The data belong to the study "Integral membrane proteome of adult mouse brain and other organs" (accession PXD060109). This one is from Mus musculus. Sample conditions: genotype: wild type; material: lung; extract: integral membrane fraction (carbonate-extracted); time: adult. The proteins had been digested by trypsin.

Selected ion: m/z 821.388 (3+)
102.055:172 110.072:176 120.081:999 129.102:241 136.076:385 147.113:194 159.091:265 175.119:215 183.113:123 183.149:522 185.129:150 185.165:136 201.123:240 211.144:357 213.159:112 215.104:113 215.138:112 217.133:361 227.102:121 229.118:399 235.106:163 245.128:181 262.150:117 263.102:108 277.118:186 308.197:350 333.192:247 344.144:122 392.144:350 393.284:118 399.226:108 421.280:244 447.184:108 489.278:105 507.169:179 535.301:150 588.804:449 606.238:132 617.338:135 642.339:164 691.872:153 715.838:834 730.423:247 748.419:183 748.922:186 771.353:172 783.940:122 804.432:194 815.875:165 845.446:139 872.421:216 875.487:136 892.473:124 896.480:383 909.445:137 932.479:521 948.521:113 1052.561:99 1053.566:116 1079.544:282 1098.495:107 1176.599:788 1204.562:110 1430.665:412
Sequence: IDFEDVIAEPEGTHSFD[+57.0215]GIWK (35%); alternatively anything else (65%)
Measured neutral mass: 2461.142 Da
Peaks accounted for:
imm(E)	102.055
imm(H)	110.072
imm(F)	120.081
y1-H2O+	129.102
y1+	147.113
imm(W)	159.091
a2+	201.123
b2+	229.118
y2+	333.192
internal-EDV	344.144
internal-DFE	392.144
internal-DVIA	399.226
internal-DFED	507.169
y12++	715.838
y13-H2O++	771.353
y14++	815.875
y15++	872.421
y7+	909.445
y10+	1204.562
y12+	1430.665